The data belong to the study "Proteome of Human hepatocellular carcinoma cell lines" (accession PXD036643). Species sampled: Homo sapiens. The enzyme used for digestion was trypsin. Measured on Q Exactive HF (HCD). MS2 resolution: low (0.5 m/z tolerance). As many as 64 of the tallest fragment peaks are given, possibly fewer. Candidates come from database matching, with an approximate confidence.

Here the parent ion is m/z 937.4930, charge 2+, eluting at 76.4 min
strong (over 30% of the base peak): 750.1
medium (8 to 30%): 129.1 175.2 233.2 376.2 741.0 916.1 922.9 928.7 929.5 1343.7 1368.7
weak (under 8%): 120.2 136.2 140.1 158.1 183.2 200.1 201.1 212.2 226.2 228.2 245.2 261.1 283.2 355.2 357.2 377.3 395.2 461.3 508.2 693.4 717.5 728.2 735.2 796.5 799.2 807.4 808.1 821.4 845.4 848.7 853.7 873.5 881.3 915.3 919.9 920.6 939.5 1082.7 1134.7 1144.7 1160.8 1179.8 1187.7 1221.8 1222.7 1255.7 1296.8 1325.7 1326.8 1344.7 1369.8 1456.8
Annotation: none
Best match: no confident match
Measured neutral mass: 1872.971 Da